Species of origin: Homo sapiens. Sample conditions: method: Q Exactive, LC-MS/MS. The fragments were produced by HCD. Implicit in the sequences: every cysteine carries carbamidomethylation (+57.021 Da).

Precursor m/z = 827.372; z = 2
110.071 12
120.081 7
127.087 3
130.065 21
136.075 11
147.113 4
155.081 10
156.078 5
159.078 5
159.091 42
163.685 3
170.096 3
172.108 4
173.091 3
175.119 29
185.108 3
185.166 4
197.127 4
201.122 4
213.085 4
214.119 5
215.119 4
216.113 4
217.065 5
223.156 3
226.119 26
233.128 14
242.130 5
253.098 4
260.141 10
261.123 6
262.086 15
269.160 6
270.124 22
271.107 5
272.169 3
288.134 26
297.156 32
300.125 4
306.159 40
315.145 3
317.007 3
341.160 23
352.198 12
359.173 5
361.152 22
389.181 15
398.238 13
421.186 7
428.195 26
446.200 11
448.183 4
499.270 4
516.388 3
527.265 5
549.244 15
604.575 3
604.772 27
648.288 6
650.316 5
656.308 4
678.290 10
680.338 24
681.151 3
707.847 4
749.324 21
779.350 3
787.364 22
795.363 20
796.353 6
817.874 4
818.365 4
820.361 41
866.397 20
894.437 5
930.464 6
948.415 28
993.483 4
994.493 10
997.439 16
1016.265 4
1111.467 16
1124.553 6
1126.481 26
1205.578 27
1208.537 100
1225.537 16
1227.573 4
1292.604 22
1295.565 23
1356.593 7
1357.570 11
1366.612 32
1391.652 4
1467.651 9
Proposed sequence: WTASPYQAAEQDMR, probability 0.99
Modified residues: none
Chemical formula: C71H104N20O24S
Calculated monoisotopic mass: 1652.7253 Da
Explained intensity: 52%
Protein: Inactive C-alpha-formylglycine-generating enzyme 2 (SUMF2, Q8NBJ7)
Residues: 237-250
Taxon: Homo sapiens
Precursor neutral mass: 1652.729 Da
What each peak is:
y1: 175.119
y2: 306.159
y3: 421.186
y4: 549.244
y5: 678.290
y6: 749.324
y7: 820.361
y8: 948.415
y10: 1208.537
y10^2+: 604.772
y11: 1295.565
y11^2+: 648.288
y12: 1366.612
y13: 1467.651
b2: 288.134
b3: 359.173
b4: 446.200
b2-H2O: 270.124
b3-H2O: 341.160
b4-H2O: 428.195
a2: 260.141
parent-H2O^2+: 818.365
internal TA-H2O: 155.081
internal AS: 159.078
internal TA: 173.091
internal PY-CO: 233.128
internal PY: 261.123
internal PYQ: 389.181
immonium Y: 136.075
immonium W: 159.091